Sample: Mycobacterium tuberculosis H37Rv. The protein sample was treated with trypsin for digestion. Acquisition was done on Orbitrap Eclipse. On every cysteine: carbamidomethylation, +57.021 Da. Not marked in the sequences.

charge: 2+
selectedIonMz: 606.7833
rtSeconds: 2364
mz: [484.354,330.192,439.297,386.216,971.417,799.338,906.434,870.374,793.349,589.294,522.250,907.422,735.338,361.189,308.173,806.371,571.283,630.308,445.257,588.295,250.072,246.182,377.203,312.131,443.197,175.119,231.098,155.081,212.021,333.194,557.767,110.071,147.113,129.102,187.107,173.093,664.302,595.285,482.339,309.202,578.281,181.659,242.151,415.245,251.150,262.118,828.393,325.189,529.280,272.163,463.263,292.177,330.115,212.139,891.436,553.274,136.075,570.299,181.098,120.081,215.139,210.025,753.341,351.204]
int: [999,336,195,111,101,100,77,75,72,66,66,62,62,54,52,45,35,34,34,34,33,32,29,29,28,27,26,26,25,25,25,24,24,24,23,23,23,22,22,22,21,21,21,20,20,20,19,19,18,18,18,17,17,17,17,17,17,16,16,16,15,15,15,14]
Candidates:
1) AGITAGM[+15.9949]SMTEK [0.75]
2) AGITAGMSM[+15.9949]TEK [0.15]
Protein match: Probable acyl-CoA dehydrogenase FadE8 (fadE8, I6X9J0)
Precursor neutral mass: 1211.552 Da
Ion assignments (top candidate):
129.102  y1-H2O
147.113  y1
242.151  b3
325.189  b4-H2O
377.203  y3
595.285  y5
735.338  y7-CH4SO
799.338  y7
806.371  y8-CH4SO
870.374  y8
907.422  y9-CH4SO
971.417  y9
Probably co-isolated: VAHIEYDPNR (2+, m/z 607.30): y1 175.119, b3 308.173, y3 386.216, y5 664.302, y6 793.349, b7 828.393, y7 906.434